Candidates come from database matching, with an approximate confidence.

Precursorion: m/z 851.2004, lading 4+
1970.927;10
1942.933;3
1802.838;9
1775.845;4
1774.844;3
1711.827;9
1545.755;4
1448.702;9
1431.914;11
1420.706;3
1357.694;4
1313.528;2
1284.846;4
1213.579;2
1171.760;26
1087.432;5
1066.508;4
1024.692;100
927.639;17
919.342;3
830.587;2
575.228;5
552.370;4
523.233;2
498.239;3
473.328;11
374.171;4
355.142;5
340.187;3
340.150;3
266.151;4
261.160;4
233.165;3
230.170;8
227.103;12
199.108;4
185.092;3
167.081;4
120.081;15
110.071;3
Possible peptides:
1. YGPPC(+57.02)PSC(+57.02)PAPEFLGGPSVFLFPPK(+229.16)PK(+229.16) - 90%
Calculated mass: 3400.7758 Da | Intensity explained: 77% | Backbone bonds with an ion: 11 of 26 | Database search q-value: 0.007 | Protein: Immunoglobulin heavy constant gamma 4 (IGHG4, P01861) | Residues: 102-128 | Taxon: Homo sapiens | Observed mass: 3400.772 Da | Residues the ladder does not order: Y1-C5, P6-C8, P9-A10, P11-E12, F13-V19, P26-K27
Peak labels: 120.081 -> imm F, 167.081 -> internal PS-H2O, 185.092 -> internal PS, 199.108 -> internal PE-CO, 227.103 -> internal PE, 230.170 -> intact tag, 233.165 -> internal FL-CO, 261.160 -> internal FL, 266.151 -> internal PAP, 355.142 -> internal PPC(+57.02), 374.171 -> internal PEF, 473.328 -> y2, 552.370 -> internal PPK(+229.16), 575.228 -> b5, 830.587 -> y3, 919.342 -> b8, 927.639 -> y4, 1024.692 -> y5, 1087.432 -> b10, 1171.760 -> y6, 1284.846 -> y7, 1313.528 -> b12, 1431.914 -> y8

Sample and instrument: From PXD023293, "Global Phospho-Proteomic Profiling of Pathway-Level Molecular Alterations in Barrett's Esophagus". The sample analysed here came from Homo sapiens. Sample details: material: esophageal biopsy; multiplexed: Barrett's esophagus, paired adjacent normal and non-Barrett's control biopsies. The enzyme used for digestion was trypsin. Instrument: Q Exactive HF-X. Peaks come from MaxQuant's processed lists, in which most multiply charged fragments are given as 1+.